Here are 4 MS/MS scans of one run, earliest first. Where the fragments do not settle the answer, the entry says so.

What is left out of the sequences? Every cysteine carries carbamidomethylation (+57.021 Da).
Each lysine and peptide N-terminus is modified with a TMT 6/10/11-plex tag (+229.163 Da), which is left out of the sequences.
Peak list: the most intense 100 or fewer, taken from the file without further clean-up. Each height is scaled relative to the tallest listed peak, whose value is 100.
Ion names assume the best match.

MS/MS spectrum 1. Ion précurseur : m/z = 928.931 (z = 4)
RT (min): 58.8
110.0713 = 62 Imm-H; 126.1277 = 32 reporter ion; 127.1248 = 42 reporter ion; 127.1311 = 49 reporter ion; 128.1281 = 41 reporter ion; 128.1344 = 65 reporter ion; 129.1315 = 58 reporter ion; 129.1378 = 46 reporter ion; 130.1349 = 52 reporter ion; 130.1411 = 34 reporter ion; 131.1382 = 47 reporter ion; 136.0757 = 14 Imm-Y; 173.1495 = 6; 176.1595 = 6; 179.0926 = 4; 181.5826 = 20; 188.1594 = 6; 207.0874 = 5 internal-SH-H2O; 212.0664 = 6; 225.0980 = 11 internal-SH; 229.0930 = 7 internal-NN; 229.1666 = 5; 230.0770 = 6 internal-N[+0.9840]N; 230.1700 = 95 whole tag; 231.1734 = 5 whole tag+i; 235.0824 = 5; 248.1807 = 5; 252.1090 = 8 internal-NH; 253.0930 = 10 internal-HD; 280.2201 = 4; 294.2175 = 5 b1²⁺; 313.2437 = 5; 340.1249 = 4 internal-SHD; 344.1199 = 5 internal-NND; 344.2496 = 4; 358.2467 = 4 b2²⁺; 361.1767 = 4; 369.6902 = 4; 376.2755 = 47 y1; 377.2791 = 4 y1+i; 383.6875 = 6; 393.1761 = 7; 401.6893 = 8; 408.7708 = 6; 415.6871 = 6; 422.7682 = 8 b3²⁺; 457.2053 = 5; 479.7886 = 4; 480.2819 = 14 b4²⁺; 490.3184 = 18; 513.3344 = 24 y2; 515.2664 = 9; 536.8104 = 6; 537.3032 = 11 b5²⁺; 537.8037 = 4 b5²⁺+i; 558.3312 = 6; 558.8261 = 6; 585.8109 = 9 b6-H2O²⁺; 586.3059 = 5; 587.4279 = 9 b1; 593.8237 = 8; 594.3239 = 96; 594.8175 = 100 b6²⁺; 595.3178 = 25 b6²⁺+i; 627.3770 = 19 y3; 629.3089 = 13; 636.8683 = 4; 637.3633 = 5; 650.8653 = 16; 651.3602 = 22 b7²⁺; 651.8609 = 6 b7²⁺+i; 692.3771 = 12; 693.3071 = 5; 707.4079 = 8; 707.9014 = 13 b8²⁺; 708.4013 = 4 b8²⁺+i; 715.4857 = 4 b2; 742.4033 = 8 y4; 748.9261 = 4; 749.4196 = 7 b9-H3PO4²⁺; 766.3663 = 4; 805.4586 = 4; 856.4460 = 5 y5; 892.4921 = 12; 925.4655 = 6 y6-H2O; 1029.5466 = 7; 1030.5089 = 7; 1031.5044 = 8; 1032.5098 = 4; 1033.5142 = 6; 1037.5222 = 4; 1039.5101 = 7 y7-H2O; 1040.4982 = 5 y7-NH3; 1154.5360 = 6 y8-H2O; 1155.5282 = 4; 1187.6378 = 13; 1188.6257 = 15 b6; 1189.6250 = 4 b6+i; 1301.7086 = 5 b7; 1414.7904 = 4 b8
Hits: {"KQEN[+0.9840]NDILT[+79.9663]TNNNDYSHDNSNDNHK": "50%", "KQENN[+0.9840]DILT[+79.9663]TNNNDYSHDNSNDNHK": "35%"}
Neutral mass: 3711.695 Da

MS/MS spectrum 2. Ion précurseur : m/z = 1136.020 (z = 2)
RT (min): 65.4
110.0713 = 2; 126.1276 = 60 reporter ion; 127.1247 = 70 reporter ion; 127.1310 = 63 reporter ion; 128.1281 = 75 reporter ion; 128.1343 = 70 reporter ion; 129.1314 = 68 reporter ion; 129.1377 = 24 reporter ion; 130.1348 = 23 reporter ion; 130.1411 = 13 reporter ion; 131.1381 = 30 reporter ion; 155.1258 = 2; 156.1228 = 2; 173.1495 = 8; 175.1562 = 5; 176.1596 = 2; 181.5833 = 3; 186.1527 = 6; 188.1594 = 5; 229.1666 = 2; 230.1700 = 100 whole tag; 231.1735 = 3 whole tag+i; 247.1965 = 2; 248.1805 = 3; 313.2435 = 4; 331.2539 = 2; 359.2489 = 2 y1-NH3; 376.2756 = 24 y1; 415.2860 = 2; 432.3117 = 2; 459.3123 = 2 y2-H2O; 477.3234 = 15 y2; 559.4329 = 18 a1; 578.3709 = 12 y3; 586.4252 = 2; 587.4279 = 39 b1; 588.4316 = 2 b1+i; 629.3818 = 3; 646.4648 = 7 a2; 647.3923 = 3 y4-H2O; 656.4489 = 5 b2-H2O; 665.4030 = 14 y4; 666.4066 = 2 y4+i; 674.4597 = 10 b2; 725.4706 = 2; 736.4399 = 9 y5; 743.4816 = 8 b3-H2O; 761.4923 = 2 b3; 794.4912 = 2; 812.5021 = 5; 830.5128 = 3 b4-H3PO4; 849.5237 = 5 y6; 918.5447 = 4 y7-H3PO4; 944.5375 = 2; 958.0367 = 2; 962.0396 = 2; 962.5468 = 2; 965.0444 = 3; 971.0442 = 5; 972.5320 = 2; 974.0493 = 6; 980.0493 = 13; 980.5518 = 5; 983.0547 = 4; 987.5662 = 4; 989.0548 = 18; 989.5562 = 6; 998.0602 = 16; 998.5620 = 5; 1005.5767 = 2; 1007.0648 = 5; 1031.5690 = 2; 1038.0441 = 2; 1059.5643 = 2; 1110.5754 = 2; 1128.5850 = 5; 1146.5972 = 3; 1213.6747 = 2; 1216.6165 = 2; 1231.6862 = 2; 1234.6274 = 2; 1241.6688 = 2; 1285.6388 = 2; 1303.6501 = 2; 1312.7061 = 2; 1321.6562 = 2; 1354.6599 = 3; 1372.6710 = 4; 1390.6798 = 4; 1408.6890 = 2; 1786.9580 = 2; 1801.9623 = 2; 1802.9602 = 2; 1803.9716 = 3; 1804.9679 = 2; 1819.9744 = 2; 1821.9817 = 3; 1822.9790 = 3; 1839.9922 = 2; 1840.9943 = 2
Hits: {"KSSS[+79.9663]CS[+79.9663]S[+79.9663]LASTTK": "85%", "KSS[+79.9663]SCS[+79.9663]S[+79.9663]LASTTK": "10%"}
Formula: C76[13C]12H157N19[15N]3O38P3S; Neutral mass: 2270.025 Da

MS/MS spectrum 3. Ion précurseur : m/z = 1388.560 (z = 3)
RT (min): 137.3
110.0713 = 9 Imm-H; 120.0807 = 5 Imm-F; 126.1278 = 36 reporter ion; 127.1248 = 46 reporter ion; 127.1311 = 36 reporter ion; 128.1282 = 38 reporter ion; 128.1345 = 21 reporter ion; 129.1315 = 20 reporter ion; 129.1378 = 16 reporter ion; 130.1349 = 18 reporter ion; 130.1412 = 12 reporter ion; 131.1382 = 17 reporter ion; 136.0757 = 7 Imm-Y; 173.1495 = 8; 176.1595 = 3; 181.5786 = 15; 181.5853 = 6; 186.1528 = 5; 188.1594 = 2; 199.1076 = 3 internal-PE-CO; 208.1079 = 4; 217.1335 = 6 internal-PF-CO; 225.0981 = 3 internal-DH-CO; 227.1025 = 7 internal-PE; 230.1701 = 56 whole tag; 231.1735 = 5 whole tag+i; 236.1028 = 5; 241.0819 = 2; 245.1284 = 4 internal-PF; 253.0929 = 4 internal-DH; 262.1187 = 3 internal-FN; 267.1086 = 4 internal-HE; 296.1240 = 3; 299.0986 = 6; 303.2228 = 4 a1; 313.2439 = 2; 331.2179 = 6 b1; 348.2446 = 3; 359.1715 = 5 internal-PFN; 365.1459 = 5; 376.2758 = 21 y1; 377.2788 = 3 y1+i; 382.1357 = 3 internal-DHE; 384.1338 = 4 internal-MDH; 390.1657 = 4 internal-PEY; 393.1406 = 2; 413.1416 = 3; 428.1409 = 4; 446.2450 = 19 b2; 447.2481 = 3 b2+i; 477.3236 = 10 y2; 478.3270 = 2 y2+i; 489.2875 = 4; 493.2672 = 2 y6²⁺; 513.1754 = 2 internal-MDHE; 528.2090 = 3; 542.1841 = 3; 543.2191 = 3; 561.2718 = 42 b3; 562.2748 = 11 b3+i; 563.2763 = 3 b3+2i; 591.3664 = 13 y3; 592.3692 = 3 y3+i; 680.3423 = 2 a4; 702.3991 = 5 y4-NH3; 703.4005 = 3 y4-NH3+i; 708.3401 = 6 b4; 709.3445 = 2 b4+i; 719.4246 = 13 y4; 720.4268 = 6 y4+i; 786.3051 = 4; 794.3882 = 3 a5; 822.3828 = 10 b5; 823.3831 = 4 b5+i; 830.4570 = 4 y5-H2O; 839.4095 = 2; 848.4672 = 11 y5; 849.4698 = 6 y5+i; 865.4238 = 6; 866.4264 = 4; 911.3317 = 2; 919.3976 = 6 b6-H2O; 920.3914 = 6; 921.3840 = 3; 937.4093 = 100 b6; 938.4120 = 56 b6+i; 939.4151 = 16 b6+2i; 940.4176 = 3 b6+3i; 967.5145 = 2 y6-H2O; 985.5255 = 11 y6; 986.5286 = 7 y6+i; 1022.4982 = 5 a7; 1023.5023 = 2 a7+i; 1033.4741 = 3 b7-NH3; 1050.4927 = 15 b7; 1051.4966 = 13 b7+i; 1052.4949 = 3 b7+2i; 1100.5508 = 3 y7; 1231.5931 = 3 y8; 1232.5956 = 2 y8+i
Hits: {"TDDFNDIPFNS[+79.9663]DNEYIS[+79.9663]S[+79.9663]PEYMDHEQNTK": "35%", "TDDFNDIPFNS[+79.9663]DNEY[+79.9663]ISS[+79.9663]PEYMDHEQNTK": "25%", "TDDFNDIPFNSDNEY[+79.9663]IS[+79.9663]S[+79.9663]PEYMDHEQNTK": "20%", "TDDFNDIPFNS[+79.9663]DNEY[+79.9663]IS[+79.9663]SPEYMDHEQNTK": "10%"}
Neutral mass: 4162.658 Da

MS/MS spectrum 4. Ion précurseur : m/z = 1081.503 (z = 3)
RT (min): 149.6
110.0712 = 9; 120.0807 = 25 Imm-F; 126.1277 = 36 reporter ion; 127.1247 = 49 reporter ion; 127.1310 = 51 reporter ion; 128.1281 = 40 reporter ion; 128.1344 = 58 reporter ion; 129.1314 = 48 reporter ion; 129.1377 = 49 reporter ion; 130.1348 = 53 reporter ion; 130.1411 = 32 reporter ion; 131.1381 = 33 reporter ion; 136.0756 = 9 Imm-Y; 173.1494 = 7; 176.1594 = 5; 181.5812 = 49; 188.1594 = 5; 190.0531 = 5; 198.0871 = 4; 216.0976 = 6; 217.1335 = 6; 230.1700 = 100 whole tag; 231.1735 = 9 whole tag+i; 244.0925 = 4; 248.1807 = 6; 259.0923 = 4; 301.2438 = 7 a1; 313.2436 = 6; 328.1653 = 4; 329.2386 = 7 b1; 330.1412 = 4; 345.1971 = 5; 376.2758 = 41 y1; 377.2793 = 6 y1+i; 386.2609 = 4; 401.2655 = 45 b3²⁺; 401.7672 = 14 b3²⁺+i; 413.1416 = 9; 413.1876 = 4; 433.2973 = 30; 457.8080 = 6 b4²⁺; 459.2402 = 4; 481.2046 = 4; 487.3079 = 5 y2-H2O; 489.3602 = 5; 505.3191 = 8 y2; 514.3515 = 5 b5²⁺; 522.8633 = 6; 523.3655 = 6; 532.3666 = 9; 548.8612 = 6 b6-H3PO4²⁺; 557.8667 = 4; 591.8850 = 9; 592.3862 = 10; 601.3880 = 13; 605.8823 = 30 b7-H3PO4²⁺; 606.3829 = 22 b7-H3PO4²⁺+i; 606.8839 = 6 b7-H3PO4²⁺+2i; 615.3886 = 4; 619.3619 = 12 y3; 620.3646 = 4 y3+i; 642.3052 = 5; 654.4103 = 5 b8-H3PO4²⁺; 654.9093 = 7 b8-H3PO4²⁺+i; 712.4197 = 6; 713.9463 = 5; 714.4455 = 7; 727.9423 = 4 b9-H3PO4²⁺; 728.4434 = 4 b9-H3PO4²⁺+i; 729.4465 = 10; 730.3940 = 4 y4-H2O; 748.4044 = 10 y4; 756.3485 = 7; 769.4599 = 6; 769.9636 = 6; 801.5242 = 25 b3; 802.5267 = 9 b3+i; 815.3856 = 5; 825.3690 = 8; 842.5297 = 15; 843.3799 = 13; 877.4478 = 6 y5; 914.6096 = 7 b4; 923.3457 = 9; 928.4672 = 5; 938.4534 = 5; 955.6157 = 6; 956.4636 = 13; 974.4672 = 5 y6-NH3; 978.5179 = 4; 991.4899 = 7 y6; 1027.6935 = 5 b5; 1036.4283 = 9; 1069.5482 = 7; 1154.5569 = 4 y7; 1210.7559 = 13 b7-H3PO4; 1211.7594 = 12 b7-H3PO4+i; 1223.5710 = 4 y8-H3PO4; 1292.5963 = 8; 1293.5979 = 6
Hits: {"VKDILS[+79.9663]NPFTTS[+79.9663]S[+79.9663]YNEENEK": "40%", "VKDILS[+79.9663]NPFT[+79.9663]TSS[+79.9663]YNEENEK": "20%", "VKDILS[+79.9663]NPFTT[+79.9663]SS[+79.9663]YNEENEK": "20%", "VKDILS[+79.9663]NPFTT[+79.9663]S[+79.9663]SYNEENEK": "5%"}
Neutral mass: 3241.487 Da

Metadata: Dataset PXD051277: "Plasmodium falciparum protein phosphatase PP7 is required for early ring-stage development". Species of origin: Plasmodium falciparum 3D7. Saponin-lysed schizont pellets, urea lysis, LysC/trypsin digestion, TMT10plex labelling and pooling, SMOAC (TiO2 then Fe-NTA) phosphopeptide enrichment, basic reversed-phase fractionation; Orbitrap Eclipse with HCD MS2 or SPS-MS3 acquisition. The sample: strain: 3D7 DiCre PP7-HA:loxP; material: schizonts (saponin-lysed parasite pellet); medium: RPMI 1640 with Albumax II in human erythrocytes; extract: SMOAC phosphopeptide enrichment, basic reversed-phase fractionation; tmt channels: vehicle (DMSO) vs rapamycin-induced PP7 disruption, 5 each; fraction: fraction 4. Cleaved with trypsin. Fragmentation was carried out by HCD, with Orbitrap Eclipse as the instrument.